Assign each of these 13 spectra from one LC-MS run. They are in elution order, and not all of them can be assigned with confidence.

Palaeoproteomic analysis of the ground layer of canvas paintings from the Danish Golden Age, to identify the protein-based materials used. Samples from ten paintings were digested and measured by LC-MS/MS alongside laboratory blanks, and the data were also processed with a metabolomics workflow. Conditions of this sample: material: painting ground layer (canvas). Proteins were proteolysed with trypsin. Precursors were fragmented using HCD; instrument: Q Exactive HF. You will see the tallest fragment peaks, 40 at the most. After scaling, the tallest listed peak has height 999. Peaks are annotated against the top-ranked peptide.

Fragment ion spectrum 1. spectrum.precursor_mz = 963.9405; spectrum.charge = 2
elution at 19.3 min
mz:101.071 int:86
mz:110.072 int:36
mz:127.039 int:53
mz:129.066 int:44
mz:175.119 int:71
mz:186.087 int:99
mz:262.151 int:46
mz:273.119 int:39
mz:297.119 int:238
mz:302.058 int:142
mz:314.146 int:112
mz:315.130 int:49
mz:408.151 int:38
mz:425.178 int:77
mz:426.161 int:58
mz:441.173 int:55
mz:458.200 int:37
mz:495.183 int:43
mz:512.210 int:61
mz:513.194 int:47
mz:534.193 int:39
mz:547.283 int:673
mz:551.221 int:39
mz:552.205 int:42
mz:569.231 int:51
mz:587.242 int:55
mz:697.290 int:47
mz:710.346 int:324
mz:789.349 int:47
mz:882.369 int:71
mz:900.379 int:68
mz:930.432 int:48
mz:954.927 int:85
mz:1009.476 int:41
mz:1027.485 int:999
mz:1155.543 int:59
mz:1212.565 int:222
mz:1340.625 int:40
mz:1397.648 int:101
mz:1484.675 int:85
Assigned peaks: y1 175.119; y2 262.151; y5 547.283; y6 710.346; y8 930.432; y9 1027.485; y10 1155.543; y11 1212.565; y12 1340.625; y13 1397.648; y14 1484.675; b2 186.087; b3 314.146; b6 587.242; b9 900.379; y9-18 1009.476; b3-17 297.119; b4-18 425.178; b4-17 426.161; b5-18 512.210; b5-17 513.194; b6-18 569.231; b7-18 697.290; b9-18 882.369; a1 101.071; parent-18^2 954.927; SGQ internal 273.119; GQQ[+0.9840] internal 315.130
Putative IDs:
#1 QGQQ[+0.9840]SGQGQPGYYPTSSR, 65%
#2 QGQ[+0.9840]QSGQGQPGYYPTSSR, 30%
These differ only in where the modification sits.

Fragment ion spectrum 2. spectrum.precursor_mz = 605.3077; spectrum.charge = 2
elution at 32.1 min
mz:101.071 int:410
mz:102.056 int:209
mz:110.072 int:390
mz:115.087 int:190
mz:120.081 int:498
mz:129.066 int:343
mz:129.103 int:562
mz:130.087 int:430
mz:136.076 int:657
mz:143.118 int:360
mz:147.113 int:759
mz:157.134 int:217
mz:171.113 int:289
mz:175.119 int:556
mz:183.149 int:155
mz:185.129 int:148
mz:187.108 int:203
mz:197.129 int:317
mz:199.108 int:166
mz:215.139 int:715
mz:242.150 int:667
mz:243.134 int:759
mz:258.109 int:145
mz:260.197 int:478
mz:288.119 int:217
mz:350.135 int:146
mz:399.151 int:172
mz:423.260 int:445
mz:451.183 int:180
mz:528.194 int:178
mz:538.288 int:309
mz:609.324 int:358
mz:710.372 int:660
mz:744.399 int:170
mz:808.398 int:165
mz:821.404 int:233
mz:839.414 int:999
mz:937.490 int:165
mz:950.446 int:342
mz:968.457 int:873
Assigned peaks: y1 147.113; y2 260.197; y3 423.260; y4 538.288; y5 609.324; y6 710.372; y7 839.414; y8 968.457; b2 129.066; b3 242.150; y1-18 129.103; y1-17 130.087; y7-18 821.404; y8-18 950.446; a2 101.071; AL-28 internal 157.134; AL internal 185.129; LE-28 internal 215.139; LE internal 243.134; TAD internal 288.119; ADY internal 350.135; TADY internal 451.183; immonium E 102.056; immonium Y 136.076
Putative IDs:
#1 GALEETADYIK, 99%
Calculated mass: 1208.5925 Da | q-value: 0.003 | Protein's organism: Saccharomyces cerevisiae

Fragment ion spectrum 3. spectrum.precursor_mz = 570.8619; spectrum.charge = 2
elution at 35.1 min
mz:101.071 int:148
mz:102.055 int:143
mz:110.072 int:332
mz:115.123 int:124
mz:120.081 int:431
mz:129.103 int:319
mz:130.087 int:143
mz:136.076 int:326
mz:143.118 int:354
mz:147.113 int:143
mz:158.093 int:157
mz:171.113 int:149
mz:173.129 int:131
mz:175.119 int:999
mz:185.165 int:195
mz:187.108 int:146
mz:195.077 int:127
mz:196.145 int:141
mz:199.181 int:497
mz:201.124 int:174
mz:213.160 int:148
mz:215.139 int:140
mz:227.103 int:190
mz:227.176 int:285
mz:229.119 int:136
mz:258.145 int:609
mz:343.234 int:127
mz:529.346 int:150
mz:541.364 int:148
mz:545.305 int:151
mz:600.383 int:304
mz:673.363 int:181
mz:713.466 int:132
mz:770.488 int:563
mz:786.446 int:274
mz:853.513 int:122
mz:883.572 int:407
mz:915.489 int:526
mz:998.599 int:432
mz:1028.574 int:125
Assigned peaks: y1 175.119; y5 529.346; y6 600.383; y7 713.466; y8 770.488; y9 883.572; y10 998.599; b2 258.145; b9 853.513; y1-17 158.093; a1 115.123; a3 343.234
Putative IDs:
#1 K[+14.0157]DIGLAAGLLR, 90%
Calculated mass: 1139.7026 Da | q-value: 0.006

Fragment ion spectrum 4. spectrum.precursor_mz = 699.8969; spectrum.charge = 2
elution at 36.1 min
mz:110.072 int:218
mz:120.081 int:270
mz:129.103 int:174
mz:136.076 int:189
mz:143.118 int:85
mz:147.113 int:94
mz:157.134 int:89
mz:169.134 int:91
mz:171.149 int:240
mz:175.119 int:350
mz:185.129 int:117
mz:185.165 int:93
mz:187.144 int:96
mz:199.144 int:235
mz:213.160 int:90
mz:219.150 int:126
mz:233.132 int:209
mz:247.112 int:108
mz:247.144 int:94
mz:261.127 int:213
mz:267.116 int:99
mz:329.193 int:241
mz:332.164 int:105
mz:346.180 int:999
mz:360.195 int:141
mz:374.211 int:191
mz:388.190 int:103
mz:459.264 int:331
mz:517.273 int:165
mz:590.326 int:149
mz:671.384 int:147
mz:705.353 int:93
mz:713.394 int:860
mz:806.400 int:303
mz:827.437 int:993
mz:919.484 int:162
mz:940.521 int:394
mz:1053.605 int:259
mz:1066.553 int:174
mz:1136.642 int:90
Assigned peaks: y1 175.119; y3 329.193; y5 517.273; y7 713.394; y8 827.437; y9 940.521; y10 1053.605; b2 199.144; b3 346.180; b4 459.264; y11-64 1136.642; a2 171.149; M[+15.9949]L-28 internal 233.132; VM[+15.9949] internal 247.112; M[+15.9949]L internal 261.127; VM[+15.9949]L internal 360.195; M[+15.9949]LI internal 374.211
Putative IDs:
#1 VVM[+15.9949]LINPVSTPGR, 75%

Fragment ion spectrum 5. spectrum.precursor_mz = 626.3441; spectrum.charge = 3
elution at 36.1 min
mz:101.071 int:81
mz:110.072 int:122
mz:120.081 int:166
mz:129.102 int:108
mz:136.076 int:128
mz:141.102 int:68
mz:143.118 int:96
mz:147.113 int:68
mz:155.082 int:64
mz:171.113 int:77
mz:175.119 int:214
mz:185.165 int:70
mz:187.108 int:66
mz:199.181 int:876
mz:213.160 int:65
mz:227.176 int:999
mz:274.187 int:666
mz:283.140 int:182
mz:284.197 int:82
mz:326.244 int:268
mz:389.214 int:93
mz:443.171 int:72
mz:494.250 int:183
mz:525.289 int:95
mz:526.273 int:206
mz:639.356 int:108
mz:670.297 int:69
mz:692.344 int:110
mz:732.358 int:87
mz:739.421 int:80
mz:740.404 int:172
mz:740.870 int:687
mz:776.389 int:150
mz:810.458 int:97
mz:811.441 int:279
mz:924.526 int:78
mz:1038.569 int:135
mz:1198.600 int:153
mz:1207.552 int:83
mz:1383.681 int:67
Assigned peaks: y1 175.119; y2 274.187; y3 389.214; y4 526.273; y5 639.356; y6 740.404; y7 811.441; y8 924.526; y9 1038.569; y10 1198.600; y12 1383.681; y12^2 692.344; y13^2 740.870; y14^2 776.389; b2 227.176; b3 326.244; y13-17^2 732.358; a2 199.181; VA-28 internal 143.118; PG internal 155.082; VA internal 171.113; LV-28 internal 185.165; LV internal 213.160; PGQ internal 283.140; LVA internal 284.197; PGQC[+57.0215] internal 443.171; PGQC[+57.0215]NL internal 670.297; immonium Q 101.071; immonium H 110.072
Putative IDs:
#1 LLVAPGQC[+57.0215]NLATIHN[+0.9840]VR, 99%
Calculated mass: 1875.9989 Da | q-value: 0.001

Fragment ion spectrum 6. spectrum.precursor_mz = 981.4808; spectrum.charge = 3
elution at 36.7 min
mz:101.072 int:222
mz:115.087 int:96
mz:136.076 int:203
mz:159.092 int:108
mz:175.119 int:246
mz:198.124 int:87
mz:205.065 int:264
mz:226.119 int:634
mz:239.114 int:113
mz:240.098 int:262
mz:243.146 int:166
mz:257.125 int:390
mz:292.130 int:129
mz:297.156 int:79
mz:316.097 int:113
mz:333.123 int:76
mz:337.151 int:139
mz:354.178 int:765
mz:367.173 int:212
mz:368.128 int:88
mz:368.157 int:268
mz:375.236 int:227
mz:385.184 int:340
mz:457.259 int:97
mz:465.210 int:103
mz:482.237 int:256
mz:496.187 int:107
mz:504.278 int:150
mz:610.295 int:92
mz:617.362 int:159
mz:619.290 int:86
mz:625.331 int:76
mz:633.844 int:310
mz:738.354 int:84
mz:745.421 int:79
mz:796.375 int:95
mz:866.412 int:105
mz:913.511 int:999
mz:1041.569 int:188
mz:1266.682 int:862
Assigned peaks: y1 175.119; y3 375.236; y4 504.278; y5 617.362; y6 745.421; y8 913.511; y8^2 457.259; y9 1041.569; y11 1266.682; y11^2 633.844; b2 257.125; b3 385.184; b4 482.237; b5 610.295; b6 738.354; b7 866.412; y11-17^2 625.331; b2-18 239.114; b2-17 240.098; b3-18 367.173; b3-17 368.157; b4-17 465.210; a1 101.072; QP-28 internal 198.124; GM[+15.9949] internal 205.065; QP internal 226.119; YQ internal 292.130; QPA internal 297.156; QGM[+15.9949] internal 333.123; QQP internal 354.178; GM[+15.9949]Y internal 368.128; QGM[+15.9949]Y internal 496.187; PQQQWQ internal 796.375; immonium Y 136.076; immonium W 159.092
Putative IDs:
#1 QQQPQQQWQGM[+15.9949]YQPQQPAQLESIR with an M+1 precursor, 98%
Calculated mass: 2940.3937 Da | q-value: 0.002

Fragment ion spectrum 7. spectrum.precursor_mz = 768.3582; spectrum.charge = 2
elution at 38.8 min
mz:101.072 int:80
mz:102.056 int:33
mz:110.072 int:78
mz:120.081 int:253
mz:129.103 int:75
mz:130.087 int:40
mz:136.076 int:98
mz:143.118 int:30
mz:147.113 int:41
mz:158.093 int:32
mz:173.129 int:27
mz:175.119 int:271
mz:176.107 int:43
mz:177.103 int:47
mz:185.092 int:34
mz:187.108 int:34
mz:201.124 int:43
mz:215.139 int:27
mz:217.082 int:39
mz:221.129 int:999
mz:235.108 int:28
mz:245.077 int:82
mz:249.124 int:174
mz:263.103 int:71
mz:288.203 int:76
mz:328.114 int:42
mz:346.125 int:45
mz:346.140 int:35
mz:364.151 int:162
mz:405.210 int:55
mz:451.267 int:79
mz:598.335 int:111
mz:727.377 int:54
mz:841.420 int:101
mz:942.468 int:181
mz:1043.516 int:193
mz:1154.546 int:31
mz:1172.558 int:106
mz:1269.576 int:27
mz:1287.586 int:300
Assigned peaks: y1 175.119; y2 288.203; y3 451.267; y4 598.335; y5 727.377; y6 841.420; y7 942.468; y8 1043.516; y9 1172.558; y10 1287.586; b2 249.124; b3 364.151; y1-17 158.093; y9-18 1154.546; y10-18 1269.576; b3-18 346.140; a2 221.129; DE-28 internal 217.082; FD-28 internal 235.108; DE internal 245.077; FD internal 263.103; DET-18 internal 328.114; DET internal 346.125; immonium E 102.056; immonium F 120.081; immonium Y 136.076
Putative IDs:
#1 TFDETTNEFYLR, 99%
Calculated mass: 1534.6940 Da | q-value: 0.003

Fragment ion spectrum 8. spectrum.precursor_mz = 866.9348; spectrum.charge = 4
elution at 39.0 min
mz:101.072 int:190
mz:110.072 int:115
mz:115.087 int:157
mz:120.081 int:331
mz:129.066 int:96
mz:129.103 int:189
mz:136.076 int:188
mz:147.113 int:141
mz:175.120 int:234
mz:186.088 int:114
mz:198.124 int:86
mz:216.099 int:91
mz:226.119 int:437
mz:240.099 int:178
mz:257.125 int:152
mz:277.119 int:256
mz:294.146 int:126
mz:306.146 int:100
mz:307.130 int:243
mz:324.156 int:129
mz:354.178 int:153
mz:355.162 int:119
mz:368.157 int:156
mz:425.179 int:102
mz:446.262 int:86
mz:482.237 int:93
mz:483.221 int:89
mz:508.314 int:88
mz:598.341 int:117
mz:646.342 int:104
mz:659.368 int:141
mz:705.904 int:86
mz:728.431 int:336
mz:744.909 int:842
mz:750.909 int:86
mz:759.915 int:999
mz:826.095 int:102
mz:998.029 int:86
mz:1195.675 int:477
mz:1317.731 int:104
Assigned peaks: y1 175.120; y6 728.431; y11 1317.731; y11^2 659.368; y17^2 998.029; y21^3 826.095; b2 257.125; b2-17 240.099; b3-17 368.157; b4-17 425.179; a1 101.072; QPQ internal 354.178; QPQQ internal 482.237; immonium H 110.072; immonium F 120.081
Putative IDs:
#1 QQQGQSFGQPQQQVQ[+0.9840]SFSQPQHQVPIEITR, 15%
#2 QQQGQSFGQPQQQVQSFSQ[+0.9840]PQHQVPIEITR, 15%
These differ only in where the modification sits.

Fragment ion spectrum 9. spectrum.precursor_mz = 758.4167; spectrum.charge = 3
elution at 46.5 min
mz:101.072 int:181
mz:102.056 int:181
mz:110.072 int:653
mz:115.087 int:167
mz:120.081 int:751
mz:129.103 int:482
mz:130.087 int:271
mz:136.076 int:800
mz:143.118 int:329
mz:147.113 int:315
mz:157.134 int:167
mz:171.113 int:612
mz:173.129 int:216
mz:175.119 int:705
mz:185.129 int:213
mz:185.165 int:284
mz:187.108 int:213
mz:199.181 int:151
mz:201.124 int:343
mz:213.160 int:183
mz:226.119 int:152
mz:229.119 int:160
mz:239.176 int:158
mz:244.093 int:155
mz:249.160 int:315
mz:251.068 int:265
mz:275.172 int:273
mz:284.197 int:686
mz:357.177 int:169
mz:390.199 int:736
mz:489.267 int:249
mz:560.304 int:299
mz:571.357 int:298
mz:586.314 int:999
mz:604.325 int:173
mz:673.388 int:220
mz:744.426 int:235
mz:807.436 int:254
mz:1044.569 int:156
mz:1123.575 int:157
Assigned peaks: y1 175.119; y5 571.357; b2 229.119; b10 1123.575; a2 201.124; immonium H 110.072
Putative IDs:
#1 DIIDRNPDLAHVLNDPSVLR with an M+1 precursor, 35%
#2 AIGVDLLSNPDLVATDPTVSFK with an M+1 precursor, 15%
Different peptides fit this precursor.

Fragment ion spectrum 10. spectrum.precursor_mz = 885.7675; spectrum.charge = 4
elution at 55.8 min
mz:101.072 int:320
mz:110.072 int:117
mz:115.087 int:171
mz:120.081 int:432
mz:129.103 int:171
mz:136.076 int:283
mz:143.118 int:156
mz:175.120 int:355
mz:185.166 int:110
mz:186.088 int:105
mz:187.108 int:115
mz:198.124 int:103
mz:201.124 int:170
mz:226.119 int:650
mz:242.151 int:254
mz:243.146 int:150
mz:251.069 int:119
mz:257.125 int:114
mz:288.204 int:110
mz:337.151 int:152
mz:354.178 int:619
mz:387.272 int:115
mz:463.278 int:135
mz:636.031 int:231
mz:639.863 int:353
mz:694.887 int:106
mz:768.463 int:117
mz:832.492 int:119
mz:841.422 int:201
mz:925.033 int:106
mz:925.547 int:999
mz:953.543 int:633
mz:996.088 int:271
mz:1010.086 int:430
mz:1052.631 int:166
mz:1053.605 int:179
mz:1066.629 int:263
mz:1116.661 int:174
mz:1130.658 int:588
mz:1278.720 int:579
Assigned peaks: y1 175.120; y2 288.204; y3 387.272; y8 925.547; y8^2 463.278; y9 1053.605; y11 1278.720; y11^2 639.863; b2 186.088; b13^2 768.463; b14^2 832.492; b16^2 925.033; b17^2 953.543; b17^3 636.031; b18^2 1010.086; b19^2 1066.629; b20^2 1130.658; y12-18^2 694.887; a1 101.072; QP-28 internal 198.124; QP internal 226.119; QI internal 242.151; QQ internal 257.125; QPQ internal 354.178; immonium F 120.081
Putative IDs:
#1 QGVQIRRPLFQLVQGQGIIQPQQPAQLEVIR with an M+2 precursor, 90%
Calculated mass: 3537.0056 Da | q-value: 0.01

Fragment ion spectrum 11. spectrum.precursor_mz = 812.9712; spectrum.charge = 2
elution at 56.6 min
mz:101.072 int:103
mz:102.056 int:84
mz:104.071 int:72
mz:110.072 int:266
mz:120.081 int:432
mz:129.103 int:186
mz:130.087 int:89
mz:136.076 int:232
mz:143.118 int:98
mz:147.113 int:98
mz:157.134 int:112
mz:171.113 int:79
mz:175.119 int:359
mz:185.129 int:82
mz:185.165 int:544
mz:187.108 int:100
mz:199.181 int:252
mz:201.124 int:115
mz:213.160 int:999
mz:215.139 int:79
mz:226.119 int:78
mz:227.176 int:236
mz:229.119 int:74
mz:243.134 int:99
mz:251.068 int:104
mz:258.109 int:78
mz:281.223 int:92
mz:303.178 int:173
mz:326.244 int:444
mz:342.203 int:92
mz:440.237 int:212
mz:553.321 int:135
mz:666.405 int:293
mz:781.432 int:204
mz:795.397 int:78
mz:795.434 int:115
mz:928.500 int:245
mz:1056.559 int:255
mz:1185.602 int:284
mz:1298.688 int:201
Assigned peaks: y1 175.119; y2 303.178; y3 440.237; y4 553.321; y5 666.405; y6 781.432; y7 928.500; y8 1056.559; y9 1185.602; y10 1298.688; b2 213.160; b3 326.244; a2 185.165; LL-28 internal 199.181; DL-28 internal 201.124; LE-28 internal 215.139; LL internal 227.176; DL internal 229.119; LE internal 243.134; EQ internal 258.109; DLL internal 342.203; immonium Q 101.072; immonium E 102.056; immonium H 110.072; immonium F 120.081
Putative IDs:
#1 VLLLEQFDLLHQR with an M+1 precursor, 99%
Calculated mass: 1622.9144 Da | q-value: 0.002

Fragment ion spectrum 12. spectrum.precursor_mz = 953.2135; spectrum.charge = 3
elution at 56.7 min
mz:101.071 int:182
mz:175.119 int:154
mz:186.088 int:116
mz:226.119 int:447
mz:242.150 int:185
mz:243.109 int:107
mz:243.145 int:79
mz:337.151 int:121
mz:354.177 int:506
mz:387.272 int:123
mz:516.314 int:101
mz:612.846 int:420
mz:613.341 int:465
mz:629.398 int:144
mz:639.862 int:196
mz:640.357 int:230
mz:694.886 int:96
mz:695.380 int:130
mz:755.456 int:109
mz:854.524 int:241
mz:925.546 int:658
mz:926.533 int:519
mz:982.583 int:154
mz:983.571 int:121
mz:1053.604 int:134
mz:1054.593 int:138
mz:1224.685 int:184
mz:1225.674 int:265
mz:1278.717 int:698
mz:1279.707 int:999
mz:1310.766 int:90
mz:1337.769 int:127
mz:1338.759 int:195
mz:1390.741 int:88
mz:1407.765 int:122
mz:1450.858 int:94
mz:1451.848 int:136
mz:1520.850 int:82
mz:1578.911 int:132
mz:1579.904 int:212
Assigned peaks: y1 175.119; y3 387.272; y4 516.314; y5 629.398; y8 925.546; y9 1053.604; y11 1279.707; y11^2 640.357; y12 1407.765; y13 1520.850; b6 755.456; b7 854.524; b8 982.583; b11 1224.685; b11^2 612.846; b12 1337.769; b13 1450.858; b14 1578.911; y12-17 1390.741; y12-18^2 695.380; QG internal 186.088; QP internal 226.119; QL internal 242.150; GQG internal 243.109; immonium Q 101.071; b14 13C 1579.904
Putative IDs:
#1 RPLFQLVQGQGIIQPQ[+0.9840]QPAQLEVIR, 25%
#2 RPLFQLVQGQGIIQ[+0.9840]PQQPAQLEVIR, 25%
#3 RPLFQLVQGQGIIQPQQ[+0.9840]PAQLEVIR, 25%
#4 RPLFQLVQGQGIIQPQQPAQ[+0.9840]LEVIR, 20%
These differ only in where the modification sits.

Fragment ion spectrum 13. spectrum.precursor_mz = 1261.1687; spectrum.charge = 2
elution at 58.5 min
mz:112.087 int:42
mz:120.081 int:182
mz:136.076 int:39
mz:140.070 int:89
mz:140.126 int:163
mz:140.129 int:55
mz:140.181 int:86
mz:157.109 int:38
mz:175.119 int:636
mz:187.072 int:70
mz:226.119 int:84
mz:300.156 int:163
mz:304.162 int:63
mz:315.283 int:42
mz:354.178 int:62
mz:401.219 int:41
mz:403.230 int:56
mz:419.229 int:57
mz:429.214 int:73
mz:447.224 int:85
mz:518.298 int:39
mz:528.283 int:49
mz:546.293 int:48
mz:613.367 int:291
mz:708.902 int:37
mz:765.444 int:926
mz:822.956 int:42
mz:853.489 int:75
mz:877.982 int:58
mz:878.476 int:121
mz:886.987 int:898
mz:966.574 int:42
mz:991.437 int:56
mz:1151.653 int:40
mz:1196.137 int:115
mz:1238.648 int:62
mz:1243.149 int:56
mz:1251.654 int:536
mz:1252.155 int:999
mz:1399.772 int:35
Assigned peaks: y1 175.119; y2 304.162; y3 403.230; y5 613.367; y12^2 708.902; y13^2 765.444; y14^2 822.956; y15^2 886.987; y21^2 1196.137; b2 187.072; b3 300.156; b4 447.224; b5 546.293; b9 991.437; y1-18 157.109; y7-17 853.489; y8-17 966.574; y10-17 1151.653; y12-17 1399.772; y15-18^2 877.982; y15-17^2 878.476; b4-18 429.214; b5-18 528.283; a4 419.229; a5 518.298; parent-18^2 1251.654; parent-17^2 1252.155; immonium R-17 112.087; immonium F 120.081
Putative IDs:
#1 EGLFVSDQDLFTNAITRPIVER with an M+1 precursor, 99%
Calculated mass: 2519.3020 Da | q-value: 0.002